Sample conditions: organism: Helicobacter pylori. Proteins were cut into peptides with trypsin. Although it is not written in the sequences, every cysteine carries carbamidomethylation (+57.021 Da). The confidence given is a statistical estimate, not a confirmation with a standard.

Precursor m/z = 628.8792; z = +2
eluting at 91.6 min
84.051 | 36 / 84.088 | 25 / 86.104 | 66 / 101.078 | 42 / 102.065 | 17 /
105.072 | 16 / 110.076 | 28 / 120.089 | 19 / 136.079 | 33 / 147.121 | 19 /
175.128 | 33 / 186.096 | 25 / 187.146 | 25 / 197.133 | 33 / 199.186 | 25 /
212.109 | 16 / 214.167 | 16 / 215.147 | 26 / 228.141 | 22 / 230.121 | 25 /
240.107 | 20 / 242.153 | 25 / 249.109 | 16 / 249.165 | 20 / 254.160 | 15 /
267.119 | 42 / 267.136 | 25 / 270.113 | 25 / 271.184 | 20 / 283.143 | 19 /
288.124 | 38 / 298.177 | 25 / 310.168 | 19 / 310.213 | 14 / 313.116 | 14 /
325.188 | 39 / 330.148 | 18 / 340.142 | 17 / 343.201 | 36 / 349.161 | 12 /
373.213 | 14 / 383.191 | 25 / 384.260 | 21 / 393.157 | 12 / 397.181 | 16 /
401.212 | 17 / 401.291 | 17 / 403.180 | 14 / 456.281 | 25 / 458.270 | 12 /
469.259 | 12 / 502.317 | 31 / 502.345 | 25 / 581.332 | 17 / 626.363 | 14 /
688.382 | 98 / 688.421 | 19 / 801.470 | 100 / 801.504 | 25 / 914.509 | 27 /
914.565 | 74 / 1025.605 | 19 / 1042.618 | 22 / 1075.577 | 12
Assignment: LTQLIGETLIR (confidence 50%); or LTQLIGETLLR (confidence 50%)
Mass alone cannot separate the I and L versions.
Precursor neutral mass: 1255.744 Da
Peak labels (top candidate): 801.47 y7; 688.38 y6; 914.57 y8; 325.19 b3-H2O; 288.12 int. GET; 343.20 b3; 197.13 b2-H2O; 215.15 b2; 187.15 a2; 502.35 y4; 270.11 int. GET-H2O; 456.28 b4; 1042.62 y9; 384.26 y3-NH3; 271.18 y2-NH3; 1025.61 y9-NH3; 401.29 y3; 626.36 b6